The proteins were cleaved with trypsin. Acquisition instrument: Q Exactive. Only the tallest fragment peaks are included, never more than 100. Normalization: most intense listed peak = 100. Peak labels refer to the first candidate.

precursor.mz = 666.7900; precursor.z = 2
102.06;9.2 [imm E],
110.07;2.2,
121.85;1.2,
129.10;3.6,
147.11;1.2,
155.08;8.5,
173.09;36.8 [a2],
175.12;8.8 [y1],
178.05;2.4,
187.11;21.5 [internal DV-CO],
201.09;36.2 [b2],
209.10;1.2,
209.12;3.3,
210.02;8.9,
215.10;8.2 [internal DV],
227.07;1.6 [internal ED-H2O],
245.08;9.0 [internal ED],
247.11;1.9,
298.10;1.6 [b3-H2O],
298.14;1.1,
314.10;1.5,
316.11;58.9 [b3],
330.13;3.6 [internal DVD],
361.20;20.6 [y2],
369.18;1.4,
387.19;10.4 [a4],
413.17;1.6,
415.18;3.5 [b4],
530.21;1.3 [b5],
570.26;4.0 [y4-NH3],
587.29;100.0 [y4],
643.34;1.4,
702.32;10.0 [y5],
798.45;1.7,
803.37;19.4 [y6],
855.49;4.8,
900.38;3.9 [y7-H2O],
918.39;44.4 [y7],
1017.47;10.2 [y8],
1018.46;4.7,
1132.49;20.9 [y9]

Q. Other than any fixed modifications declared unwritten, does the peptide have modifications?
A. None to report.

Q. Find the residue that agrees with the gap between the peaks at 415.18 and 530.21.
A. The distance between the peaks is 115.03, which fits the residue mass of aspartate (D), 115.03.

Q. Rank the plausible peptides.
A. AEDVDTDPEWR (confident)

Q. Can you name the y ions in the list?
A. y1, y2, y4, y5, y6, y7, y8 and y9.

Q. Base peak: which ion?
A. The peak at m/z 587.29 comes from y4, that is, the last 4 residues (PEWR), charge 1+.

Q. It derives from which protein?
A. Glutaredoxin 2 (RAM_02450, A0A9R0NQX0), residues 36 to 46.